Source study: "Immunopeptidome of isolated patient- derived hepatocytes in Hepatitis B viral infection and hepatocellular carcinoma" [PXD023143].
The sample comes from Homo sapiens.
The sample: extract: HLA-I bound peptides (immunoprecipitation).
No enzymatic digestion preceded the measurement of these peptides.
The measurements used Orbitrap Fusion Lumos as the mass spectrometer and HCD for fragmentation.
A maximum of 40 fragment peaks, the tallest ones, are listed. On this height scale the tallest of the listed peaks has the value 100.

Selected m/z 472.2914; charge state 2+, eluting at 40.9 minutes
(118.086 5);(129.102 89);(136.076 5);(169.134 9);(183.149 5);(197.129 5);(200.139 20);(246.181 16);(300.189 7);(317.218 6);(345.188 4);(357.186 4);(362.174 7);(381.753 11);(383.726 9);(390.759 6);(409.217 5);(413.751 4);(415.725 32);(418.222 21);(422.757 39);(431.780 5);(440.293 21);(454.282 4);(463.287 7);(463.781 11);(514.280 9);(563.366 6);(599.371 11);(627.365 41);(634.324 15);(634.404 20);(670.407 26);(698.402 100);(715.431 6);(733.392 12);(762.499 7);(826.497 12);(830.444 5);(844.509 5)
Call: M[Oxidation]PRLIAKV
Conf.: 98%
Chemical formula: C42H78N12O10S
Calculated mass: 942.5685 Da
Mass error: -0.2 ppm
Share of listed intensity explained: 49%
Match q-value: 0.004
From protein: Eukaryotic translation initiation factor 5 (EIF5, P55010)
Protein positions: 18-25
Organism: Homo sapiens
Order not fixed by the main ion series: M1-L4
What each peak is:
m/z 118.086: y1
m/z 246.181: y2
m/z 300.189: y3-17
m/z 317.218: y3
m/z 413.751: b7^2
m/z 440.293: precursor-64^2
m/z 463.287: precursor-18^2
m/z 463.781: precursor-17^2
m/z 514.280: b4
m/z 563.366: b5-64
m/z 599.371: a5
m/z 627.365: b5
m/z 634.404: b6-64
m/z 670.407: a6
m/z 698.402: b6
m/z 762.499: b7-64
m/z 826.497: b7